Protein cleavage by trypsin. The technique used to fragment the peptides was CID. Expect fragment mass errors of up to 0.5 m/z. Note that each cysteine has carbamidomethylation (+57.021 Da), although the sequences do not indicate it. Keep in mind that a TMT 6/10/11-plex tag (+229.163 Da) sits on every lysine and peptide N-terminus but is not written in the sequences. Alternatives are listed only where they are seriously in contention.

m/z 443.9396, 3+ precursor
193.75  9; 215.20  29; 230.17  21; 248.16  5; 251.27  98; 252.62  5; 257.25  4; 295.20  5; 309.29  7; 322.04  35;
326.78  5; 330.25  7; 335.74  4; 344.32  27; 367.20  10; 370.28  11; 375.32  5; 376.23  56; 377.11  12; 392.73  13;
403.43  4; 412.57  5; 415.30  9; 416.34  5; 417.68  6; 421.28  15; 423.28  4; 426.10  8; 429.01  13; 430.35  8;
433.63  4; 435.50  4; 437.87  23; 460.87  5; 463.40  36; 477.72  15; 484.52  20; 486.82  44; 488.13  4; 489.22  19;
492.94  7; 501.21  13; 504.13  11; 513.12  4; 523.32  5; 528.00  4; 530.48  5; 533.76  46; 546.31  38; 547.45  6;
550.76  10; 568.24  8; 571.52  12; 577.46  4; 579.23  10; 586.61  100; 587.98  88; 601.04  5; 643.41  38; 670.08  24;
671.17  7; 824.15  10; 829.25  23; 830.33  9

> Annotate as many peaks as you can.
{"376.23": "y(1)", "489.22": "y(2)", "546.31": "y(3)", "643.41": "y(4)", "322.04": "y(4)++", "415.30": "y(5)++", "193.75": "b(1)++", "501.21": "b(2)", "251.27": "b(2)++", "344.32": "b(3)++", "392.73": "b(4)++", "421.28": "b(5)++", "477.72": "b(6)++", "437.87": "precursor-H2O+++", "377.11": "y(1) 13C", "547.45": "y(3) 13C"}

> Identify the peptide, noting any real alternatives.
{"RDWPGIK": "very strong"}

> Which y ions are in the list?
y1, y2, y3, y4 and y5.